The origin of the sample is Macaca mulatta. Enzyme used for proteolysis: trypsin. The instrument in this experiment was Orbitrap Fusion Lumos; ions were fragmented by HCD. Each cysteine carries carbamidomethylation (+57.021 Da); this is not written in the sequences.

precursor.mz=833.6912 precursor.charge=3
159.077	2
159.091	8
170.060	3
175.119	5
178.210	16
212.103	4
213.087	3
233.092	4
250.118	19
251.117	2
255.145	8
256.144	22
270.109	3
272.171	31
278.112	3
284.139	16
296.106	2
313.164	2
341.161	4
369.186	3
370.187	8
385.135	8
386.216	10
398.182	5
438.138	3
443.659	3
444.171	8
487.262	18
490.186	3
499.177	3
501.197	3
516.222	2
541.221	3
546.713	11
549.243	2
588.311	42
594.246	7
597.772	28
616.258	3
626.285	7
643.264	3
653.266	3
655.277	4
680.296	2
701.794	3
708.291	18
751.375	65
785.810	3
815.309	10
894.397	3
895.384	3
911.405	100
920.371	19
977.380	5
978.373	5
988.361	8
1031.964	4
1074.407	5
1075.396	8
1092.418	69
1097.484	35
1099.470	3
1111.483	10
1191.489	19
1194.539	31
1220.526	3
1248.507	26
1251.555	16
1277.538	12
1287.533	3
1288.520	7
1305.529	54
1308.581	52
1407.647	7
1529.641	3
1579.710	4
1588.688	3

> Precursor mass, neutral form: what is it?
Neutral mass = 3 × (m/z − 1.00728) = 2498.052 Da.

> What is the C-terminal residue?
Arginine (R).

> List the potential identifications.
NYCRNPDGDVGGPWCYTTNPR - 99%

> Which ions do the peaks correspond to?
159.091 is imm. W | 175.119 is y1 | 212.103 is NP internal | 213.087 is PD internal | 250.118 is a2 | 255.145 is y2-NH3 | 256.144 is PW-CO internal | 270.109 is PDG internal | 272.171 is y2 | 278.112 is b2 | 284.139 is PW internal | 341.161 is GPW internal | 369.186 is y3-NH3 | 385.135 is PDGD internal | 386.216 is y3 | 398.182 is GGPW internal | 444.171 is PWC internal | 487.262 is y4 | 546.713 is b9++ | 549.243 is y8++ | 588.311 is y5 | 594.246 is b4 | 597.772 is y9++ | 626.285 is y10++ | 653.266 is b12++ | 680.296 is a5 | 701.794 is b13++ | 708.291 is b5 | 751.375 is y6 | 911.405 is y7 | 920.371 is b7 | 977.380 is b8 | 1074.407 is b9-H2O | 1075.396 is b9-NH3 | 1092.418 is b9 | 1097.484 is y8 | 1111.483 is y19++ | 1191.489 is b10 | 1194.539 is y9 | 1248.507 is b11 | 1251.555 is y10 | 1277.538 is a12 | 1287.533 is b12-H2O | 1305.529 is b12 | 1308.581 is y11 | 1407.647 is y12 | 1579.710 is y14

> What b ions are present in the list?
b2, b4, b5, b7, b8, b9, b10, b11, b12 and b13.